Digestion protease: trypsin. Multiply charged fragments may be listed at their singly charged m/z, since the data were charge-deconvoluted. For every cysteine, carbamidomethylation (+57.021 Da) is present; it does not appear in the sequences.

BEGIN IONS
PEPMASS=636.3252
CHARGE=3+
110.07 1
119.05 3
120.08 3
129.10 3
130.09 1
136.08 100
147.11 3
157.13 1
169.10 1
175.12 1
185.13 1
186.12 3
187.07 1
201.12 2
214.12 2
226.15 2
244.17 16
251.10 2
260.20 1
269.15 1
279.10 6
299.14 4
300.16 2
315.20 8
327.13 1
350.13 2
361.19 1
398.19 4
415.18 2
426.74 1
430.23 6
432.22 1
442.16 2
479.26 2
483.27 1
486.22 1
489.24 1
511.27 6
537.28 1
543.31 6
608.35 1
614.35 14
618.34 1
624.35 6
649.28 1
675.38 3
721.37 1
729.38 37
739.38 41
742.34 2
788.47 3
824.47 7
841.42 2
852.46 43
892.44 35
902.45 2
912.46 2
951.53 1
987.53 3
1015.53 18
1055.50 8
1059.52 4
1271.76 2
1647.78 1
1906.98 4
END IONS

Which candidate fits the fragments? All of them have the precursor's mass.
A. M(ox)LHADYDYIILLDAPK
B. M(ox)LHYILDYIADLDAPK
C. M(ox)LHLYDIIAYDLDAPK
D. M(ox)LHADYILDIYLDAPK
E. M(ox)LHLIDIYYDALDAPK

Chosen: E (M(ox)LHLIDIYYDALDAPK).

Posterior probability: 0.99
Fragment annotation: 147.11 -> y1; 244.17 -> y2; 315.20 -> y3; 430.23 -> y4; 543.31 -> y5; 614.35 -> y6; 729.38 -> y7; 892.44 -> y8; 1055.50 -> y9; 398.19 -> b3; 511.27 -> b4; 624.35 -> b5; 739.38 -> b6; 852.46 -> b7; 426.74 -> b7^2; 1015.53 -> b8; 129.10 -> y1-18; 130.09 -> y1-17; 226.15 -> y2-18; 675.38 -> b6-64; 721.37 -> b6-18; 361.19 -> b6-18^2; 788.47 -> b7-64; 951.53 -> b8-64; 483.27 -> a4; 824.47 -> a7; 987.53 -> a8; 157.13 -> internal-AL-28; 169.10 -> internal-AP; 185.13 -> internal-AL; 187.07 -> internal-DA; 251.10 -> internal-YD-28; 279.10 -> internal-YD; 299.14 -> internal-YY-28; 300.16 -> internal-DAL; 327.13 -> internal-YY; 350.13 -> internal-YDA; 415.18 -> internal-DALD; 442.16 -> internal-YYD; 479.26 -> internal-HLID; 110.07 -> imm H; 136.08 -> imm Y